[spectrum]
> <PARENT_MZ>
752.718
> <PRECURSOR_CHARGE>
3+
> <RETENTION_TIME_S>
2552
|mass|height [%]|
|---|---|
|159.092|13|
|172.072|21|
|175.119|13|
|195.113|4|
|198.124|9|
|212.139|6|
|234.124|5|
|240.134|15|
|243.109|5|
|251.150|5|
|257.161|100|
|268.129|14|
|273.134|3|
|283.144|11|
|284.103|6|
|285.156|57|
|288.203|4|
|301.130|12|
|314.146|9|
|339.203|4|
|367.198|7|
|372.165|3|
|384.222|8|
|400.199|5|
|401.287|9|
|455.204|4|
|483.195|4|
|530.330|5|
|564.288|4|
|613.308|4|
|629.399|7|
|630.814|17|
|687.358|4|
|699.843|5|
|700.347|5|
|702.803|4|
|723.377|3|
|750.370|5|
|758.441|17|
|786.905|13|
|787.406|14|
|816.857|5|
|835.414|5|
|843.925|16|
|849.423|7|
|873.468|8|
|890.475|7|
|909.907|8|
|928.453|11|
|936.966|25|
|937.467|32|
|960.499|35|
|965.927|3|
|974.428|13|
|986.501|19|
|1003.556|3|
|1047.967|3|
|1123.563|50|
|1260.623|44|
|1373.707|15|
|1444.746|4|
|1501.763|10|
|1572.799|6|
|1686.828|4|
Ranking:
1) [Carbamidomethyl]-NLVWNAGALHYSDEVEIIR (confidence 0.80)
Ion assignments:
mz,ion
175.119,y1+
288.203,y2+
401.287,y3+
530.330,y4+
629.399,y5+
758.441,y6+
873.468,y7+
960.499,y8+
1123.563,y9+
1260.623,y10+
630.814,y10++
1373.707,y11+
687.358,y11++
1444.746,y12+
1501.763,y13+
1572.799,y14+
786.905,y14++
843.925,y15++
936.966,y16++
986.501,y17++
172.072,b1+
285.156,b2+
384.222,b3+
835.414,y15-NH3++
928.453,y16-NH3++
268.129,b2-NH3+
367.198,b3-NH3+
257.161,a2+
243.109,internal NAG
251.150,internal LH
273.134,internal WN-CO
301.130,internal WN
314.146,internal NAGA
372.165,internal WNA
400.199,internal VWN
159.092,W immonium
787.406,y14++ isotope
937.467,y16++ isotope

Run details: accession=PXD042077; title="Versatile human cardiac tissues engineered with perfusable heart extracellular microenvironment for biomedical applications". The sample under study is from Sus scrofa domesticus. Conditions of this sample: material: decellularized heart extracellular matrix hydrogel. Proteins were subjected to digestion with trypsin. How were the spectra acquired? On Q Exactive HF, using HCD.